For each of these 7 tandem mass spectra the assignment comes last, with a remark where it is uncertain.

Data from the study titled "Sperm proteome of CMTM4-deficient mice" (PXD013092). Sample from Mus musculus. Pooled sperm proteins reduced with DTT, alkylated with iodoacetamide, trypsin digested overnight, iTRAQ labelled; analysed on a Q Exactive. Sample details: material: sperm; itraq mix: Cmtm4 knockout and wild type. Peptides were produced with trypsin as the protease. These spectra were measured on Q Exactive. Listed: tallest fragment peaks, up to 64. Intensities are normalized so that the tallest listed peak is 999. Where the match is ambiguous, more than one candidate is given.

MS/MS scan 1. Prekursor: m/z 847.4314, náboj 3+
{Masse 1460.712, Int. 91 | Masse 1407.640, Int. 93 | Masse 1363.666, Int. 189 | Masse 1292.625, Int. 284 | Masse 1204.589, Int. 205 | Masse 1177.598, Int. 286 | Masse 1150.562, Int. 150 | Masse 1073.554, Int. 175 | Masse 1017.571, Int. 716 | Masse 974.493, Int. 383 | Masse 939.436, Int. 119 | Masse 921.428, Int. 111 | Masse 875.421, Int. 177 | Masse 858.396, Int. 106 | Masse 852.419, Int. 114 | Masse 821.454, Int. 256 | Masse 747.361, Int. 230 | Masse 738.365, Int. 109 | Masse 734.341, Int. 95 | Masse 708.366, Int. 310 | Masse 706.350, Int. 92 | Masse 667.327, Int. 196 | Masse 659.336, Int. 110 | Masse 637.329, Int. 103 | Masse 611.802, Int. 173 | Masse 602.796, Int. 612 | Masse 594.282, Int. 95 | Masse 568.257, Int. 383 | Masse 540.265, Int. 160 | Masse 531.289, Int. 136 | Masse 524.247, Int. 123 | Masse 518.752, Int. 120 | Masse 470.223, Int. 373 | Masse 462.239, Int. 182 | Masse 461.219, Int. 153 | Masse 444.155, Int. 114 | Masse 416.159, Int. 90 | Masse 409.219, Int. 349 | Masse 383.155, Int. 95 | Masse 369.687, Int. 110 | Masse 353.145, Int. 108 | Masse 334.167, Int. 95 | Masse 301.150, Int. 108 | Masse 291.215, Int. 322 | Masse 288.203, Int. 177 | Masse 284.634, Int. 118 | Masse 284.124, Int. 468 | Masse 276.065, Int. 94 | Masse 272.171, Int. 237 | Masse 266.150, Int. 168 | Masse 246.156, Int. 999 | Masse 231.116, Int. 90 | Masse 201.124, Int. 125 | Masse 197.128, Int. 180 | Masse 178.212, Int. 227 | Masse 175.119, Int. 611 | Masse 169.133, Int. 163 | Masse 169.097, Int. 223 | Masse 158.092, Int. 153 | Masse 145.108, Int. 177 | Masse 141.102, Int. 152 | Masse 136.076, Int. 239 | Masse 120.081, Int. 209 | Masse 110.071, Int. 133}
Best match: (itraq4)-N(deam)GNHVANSPVSIMVVQSEIGDAR at M+1
Confidence: leaning, 80%
Next best: (itraq4)-NGN(deam)HVANSPVSIMVVQSEIGDAR at M+1 [doubtful, 10%]
Species: Mus musculus
Peaks accounted for, taking the likeliest candidate: 175.12 (y1); 246.16 (y2); 531.29 (y5); 266.15 (y5++); 747.36 (y7); 875.42 (y8); 974.49 (y9); 1073.55 (y10); 1204.59 (y11); 602.80 (y11++); 659.34 (y12++); 568.26 (b4); 284.63 (b4++); 667.33 (b5); 334.17 (b5++); 738.37 (b6); 369.69 (b6++); 852.42 (b7); 939.44 (b8); 470.22 (b8++); 518.75 (b9++); 611.80 (b11++); 158.09 (y1-NH3); 858.40 (y8-NH3); 594.28 (y11-NH3++); 921.43 (b8-H2O); 461.22 (b8-H2O++); 540.27 (a4); 169.13 (int PV-CO); 197.13 (int PV); 201.12 (int SI); 231.12 (int MV); 110.07 (imm H); 145.11 (intact tag)

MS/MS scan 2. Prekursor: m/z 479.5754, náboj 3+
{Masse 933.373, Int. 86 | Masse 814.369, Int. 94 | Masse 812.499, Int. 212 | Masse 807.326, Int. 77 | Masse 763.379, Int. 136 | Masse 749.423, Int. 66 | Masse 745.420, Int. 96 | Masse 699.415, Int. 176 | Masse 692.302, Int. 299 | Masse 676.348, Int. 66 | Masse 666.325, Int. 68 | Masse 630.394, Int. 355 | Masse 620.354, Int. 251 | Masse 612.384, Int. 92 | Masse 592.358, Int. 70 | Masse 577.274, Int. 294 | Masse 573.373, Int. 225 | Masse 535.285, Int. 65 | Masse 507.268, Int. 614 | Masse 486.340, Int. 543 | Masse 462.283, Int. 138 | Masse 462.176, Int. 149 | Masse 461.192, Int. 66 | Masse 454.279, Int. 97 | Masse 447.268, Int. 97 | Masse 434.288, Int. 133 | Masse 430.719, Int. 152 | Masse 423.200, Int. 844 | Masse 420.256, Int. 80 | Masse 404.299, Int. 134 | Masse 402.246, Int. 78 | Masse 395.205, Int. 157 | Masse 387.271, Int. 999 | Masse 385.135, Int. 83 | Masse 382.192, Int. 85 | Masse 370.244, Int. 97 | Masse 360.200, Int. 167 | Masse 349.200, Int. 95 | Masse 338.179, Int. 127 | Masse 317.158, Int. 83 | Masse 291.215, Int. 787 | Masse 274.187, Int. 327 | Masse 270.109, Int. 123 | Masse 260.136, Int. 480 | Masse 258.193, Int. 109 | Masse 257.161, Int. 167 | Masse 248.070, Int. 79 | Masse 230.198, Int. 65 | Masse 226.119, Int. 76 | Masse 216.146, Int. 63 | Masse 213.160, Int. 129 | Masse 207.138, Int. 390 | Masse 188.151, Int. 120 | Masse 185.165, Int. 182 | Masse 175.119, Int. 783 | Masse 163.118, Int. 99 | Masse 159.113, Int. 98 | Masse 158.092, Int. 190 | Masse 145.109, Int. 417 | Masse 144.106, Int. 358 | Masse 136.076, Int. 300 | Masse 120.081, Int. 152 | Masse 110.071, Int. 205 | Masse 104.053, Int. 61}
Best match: (itraq4)-DYPGDDGSVLVR
Confidence: confident, 99%
Next best: none found
Species: Mus musculus | Peptide ends: one end was not made by the enzyme
Peaks accounted for: 175.12 (y1); 274.19 (y2); 387.27 (y3); 486.34 (y4); 573.37 (y5); 630.39 (y6); 745.42 (y7); 260.14 (b1); 423.20 (b2); 577.27 (b4); 692.30 (b5); 807.33 (b6); 158.09 (y1-NH3); 257.16 (y2-NH3); 370.24 (y3-NH3); 612.38 (y6-H2O); 933.37 (b8-H2O); 395.21 (a2); 185.17 (int VL-CO); 213.16 (int VL); 270.11 (int PGD); 385.14 (int PGDD); 136.08 (imm Y); 145.11 (intact tag)

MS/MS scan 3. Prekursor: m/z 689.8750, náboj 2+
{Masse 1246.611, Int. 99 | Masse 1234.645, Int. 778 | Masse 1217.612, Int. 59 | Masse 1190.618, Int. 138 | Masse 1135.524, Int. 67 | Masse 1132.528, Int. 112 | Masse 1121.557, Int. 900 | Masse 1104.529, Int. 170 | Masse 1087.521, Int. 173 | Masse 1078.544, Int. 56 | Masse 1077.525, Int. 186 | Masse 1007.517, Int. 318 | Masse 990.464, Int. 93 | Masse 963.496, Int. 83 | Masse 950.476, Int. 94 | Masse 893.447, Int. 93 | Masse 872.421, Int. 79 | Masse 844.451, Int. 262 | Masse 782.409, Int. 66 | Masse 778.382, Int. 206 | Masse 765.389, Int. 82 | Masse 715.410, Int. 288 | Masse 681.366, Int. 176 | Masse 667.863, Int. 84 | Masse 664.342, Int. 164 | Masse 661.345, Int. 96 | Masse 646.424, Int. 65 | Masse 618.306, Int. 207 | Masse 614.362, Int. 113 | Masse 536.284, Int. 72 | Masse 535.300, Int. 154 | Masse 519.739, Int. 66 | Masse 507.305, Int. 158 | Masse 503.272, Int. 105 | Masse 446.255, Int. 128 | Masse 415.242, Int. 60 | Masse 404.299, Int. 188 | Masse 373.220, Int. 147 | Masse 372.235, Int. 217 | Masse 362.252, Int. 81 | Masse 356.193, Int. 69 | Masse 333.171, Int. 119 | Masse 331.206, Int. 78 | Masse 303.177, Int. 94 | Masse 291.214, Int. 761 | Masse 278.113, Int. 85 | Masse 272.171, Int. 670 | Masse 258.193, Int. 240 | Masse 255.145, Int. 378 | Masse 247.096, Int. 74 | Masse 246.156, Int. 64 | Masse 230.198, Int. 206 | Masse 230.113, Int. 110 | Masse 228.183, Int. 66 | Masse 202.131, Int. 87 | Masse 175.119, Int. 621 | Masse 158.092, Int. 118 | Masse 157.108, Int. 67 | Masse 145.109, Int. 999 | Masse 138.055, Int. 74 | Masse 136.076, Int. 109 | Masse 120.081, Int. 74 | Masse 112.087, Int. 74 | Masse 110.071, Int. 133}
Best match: (itraq4)-INYETQITPR
Confidence: confident, 99%
Next best: none found
Species: Mus musculus
Peaks accounted for: 175.12 (y1); 272.17 (y2); 373.22 (y3); 614.36 (y5); 715.41 (y6); 844.45 (y7); 1007.52 (y8); 1121.56 (y9); 258.19 (b1); 372.24 (b2); 535.30 (b3); 664.34 (b4); 765.39 (b5); 893.45 (b6); 157.11 (y1-H2O); 158.09 (y1-NH3); 255.15 (y2-NH3); 356.19 (y3-NH3); 1104.53 (y9-NH3); 230.20 (a1); 507.31 (a3); 681.37 (p-NH3++); 230.11 (int TQ); 278.11 (int NY); 112.09 (imm R-NH3); 136.08 (imm Y); 145.11 (intact tag)

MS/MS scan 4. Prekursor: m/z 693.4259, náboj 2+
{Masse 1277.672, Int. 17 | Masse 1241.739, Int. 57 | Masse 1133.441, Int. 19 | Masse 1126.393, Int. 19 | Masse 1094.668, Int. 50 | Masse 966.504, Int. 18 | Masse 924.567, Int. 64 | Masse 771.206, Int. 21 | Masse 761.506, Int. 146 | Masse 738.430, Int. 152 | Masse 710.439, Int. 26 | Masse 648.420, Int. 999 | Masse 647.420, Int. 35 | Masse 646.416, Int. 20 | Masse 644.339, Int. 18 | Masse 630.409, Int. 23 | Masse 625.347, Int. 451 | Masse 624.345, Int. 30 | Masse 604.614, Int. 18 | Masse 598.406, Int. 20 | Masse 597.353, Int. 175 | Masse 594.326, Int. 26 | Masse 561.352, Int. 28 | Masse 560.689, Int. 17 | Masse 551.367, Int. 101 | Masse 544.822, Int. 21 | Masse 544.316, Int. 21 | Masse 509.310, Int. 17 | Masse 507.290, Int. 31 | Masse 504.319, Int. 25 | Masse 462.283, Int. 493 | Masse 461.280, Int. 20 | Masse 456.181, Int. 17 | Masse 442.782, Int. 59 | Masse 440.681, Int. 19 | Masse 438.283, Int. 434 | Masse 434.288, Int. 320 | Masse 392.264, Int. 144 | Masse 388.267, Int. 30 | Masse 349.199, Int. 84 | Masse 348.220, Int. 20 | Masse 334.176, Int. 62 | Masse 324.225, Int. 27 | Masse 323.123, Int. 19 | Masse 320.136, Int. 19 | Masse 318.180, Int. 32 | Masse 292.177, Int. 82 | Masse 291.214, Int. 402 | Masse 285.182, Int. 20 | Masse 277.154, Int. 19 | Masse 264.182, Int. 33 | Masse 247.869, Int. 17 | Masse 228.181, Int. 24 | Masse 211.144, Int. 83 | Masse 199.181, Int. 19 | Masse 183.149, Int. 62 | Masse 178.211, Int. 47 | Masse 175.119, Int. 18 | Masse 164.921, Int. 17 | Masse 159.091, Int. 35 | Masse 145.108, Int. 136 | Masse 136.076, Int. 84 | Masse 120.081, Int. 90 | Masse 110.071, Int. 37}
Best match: (itraq4)-FGLYLPLFK(itraq4)
Confidence: confident, 99%
Next best: none found
Species: Mus musculus
Peaks accounted for: 291.21 (y1); 438.28 (y2); 551.37 (y3); 648.42 (y4); 761.51 (y5); 924.57 (y6); 1094.67 (y8); 292.18 (b1); 349.20 (b2); 462.28 (b3); 625.35 (b4); 738.43 (b5); 630.41 (y4-H2O); 264.18 (a1); 434.29 (a3); 597.35 (a4); 710.44 (a5); 183.15 (int LP-CO); 211.14 (int LP); 277.15 (int LY); 334.18 (int GLY); 120.08 (imm F); 136.08 (imm Y); 145.11 (intact tag)

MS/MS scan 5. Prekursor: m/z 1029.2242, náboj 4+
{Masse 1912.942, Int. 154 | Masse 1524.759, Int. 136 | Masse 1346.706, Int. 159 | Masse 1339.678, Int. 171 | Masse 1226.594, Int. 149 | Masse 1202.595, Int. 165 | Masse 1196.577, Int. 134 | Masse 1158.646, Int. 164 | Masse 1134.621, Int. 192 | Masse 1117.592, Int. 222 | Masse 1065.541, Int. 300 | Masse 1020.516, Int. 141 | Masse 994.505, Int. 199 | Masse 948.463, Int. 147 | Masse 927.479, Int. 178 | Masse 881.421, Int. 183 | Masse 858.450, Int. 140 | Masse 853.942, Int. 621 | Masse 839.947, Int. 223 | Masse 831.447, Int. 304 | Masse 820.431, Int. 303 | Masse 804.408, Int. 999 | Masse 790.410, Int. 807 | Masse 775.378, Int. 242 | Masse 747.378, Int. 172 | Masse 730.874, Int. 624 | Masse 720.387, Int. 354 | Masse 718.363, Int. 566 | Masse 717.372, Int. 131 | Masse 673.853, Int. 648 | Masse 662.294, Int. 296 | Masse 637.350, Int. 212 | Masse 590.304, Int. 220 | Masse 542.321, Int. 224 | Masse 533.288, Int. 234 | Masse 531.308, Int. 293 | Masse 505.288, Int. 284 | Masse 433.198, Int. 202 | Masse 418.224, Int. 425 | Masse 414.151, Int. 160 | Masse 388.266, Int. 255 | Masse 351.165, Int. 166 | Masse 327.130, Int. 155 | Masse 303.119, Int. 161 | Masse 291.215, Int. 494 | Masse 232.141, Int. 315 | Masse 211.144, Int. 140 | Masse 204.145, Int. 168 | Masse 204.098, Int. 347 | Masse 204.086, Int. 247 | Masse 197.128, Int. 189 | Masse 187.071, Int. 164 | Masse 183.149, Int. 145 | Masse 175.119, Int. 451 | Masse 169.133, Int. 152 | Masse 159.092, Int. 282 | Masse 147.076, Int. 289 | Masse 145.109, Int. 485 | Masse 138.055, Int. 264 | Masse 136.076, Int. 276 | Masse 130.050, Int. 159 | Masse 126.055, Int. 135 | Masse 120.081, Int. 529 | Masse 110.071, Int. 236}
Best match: (itraq4)-MAAISESNINLC(cam)GSHC(cam)GVSIGEDGPSQMALEDLAMFR at M+2
Confidence: leaning, 70%
Next best: (itraq4)-MAAISESNIN(deam)LC(cam)GSHC(cam)GVSIGEDGPSQMALEDLAMFR at M+1 [doubtful, 15%]
Either deamidation, or the instrument picked a heavier isotope.
Species: Mus musculus
Peaks accounted for, taking the likeliest candidate: 175.12 (y1); 637.35 (y5); 881.42 (y7); 994.51 (y8); 1065.54 (y9); 1196.58 (y10); 418.22 (b3); 531.31 (b4); 747.38 (b6); 948.46 (b8); 110.07 (imm H); 120.08 (imm F); 145.11 (intact tag)

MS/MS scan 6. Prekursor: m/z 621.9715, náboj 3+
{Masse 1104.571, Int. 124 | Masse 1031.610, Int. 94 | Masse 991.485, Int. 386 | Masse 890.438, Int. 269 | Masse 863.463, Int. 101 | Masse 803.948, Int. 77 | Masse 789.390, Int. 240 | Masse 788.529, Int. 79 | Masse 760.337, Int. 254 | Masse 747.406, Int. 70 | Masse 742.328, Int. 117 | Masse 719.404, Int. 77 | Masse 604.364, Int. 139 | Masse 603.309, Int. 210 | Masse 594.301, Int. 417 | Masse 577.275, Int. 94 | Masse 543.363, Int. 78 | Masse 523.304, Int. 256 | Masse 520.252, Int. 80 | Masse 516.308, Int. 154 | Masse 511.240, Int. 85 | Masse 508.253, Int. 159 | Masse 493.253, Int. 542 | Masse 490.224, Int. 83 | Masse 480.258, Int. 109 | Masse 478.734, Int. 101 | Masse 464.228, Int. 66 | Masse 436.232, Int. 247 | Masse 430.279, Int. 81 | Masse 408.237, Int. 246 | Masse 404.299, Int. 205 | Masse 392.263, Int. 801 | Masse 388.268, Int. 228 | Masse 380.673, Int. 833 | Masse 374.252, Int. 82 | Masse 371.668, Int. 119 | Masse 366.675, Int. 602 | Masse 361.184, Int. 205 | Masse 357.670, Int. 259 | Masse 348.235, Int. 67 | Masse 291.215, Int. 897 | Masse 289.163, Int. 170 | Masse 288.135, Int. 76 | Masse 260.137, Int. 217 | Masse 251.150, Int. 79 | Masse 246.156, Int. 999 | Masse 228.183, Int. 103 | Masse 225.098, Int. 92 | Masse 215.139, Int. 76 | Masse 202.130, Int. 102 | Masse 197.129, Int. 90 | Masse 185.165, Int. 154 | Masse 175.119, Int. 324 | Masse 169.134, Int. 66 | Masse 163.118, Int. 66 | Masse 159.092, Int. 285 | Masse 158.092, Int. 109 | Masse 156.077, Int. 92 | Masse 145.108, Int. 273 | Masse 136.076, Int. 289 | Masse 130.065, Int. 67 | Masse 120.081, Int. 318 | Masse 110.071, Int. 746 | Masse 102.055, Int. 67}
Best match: (itraq4)-DTFN(deam)HLTTWLEDAR
Confidence: confident, 98%
Next best: none found
Species: Mus musculus
Peaks accounted for: 175.12 (y1); 246.16 (y2); 490.22 (y4); 603.31 (y5); 789.39 (y6); 890.44 (y7); 991.49 (y8); 1104.57 (y9); 260.14 (b1); 361.18 (b2); 508.25 (b3); 760.34 (b5); 380.67 (b5++); 158.09 (y1-NH3); 742.33 (b5-H2O); 371.67 (b5-H2O++); 478.73 (b7-H2O++); 480.26 (a3); 197.13 (int LT-H2O); 215.14 (int LT); 251.15 (int HL); 288.14 (int TW); 102.06 (imm E); 110.07 (imm H); 120.08 (imm F); 159.09 (imm W); 145.11 (intact tag)

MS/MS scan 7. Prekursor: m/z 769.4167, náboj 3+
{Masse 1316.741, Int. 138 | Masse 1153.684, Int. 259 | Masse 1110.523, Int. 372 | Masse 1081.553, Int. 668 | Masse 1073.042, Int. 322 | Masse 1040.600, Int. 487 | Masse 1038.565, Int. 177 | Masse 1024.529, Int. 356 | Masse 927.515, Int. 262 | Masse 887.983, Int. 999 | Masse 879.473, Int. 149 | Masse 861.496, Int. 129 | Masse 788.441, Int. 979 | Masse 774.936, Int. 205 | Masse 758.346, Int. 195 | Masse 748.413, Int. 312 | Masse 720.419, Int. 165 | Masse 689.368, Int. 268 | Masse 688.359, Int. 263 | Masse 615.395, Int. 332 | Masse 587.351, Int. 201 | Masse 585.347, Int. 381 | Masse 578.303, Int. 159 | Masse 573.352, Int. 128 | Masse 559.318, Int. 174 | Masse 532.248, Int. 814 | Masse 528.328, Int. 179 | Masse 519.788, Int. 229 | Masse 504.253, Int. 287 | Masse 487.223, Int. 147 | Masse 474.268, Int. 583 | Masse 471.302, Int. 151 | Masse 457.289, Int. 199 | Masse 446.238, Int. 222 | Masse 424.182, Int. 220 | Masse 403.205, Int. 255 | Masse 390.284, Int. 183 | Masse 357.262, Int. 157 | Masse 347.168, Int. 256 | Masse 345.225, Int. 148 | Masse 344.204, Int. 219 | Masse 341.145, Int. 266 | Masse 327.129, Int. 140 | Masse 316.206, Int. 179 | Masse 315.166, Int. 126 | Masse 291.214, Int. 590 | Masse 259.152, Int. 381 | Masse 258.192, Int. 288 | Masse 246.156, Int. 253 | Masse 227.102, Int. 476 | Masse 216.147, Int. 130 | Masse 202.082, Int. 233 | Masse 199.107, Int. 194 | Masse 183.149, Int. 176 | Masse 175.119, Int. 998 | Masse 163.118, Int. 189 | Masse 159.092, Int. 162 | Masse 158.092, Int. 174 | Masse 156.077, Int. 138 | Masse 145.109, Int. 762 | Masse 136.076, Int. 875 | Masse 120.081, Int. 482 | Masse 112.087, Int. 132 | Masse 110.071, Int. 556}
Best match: (itraq4)-AQIAGYLYGVSPPDNPQVK(itraq4) at M+1
Confidence: confident, 99%
Next best: none found
Species: Mus musculus
Peaks accounted for: 291.21 (y1); 390.28 (y2); 615.40 (y4); 1038.57 (y8); 519.79 (y8++); 216.15 (b1); 344.20 (b2); 457.29 (b3); 528.33 (b4); 585.35 (b5); 748.41 (b6); 861.50 (b7); 316.21 (a2); 720.42 (a6); 327.13 (int PDN); 424.18 (int PPDN); 136.08 (imm Y); 145.11 (intact tag)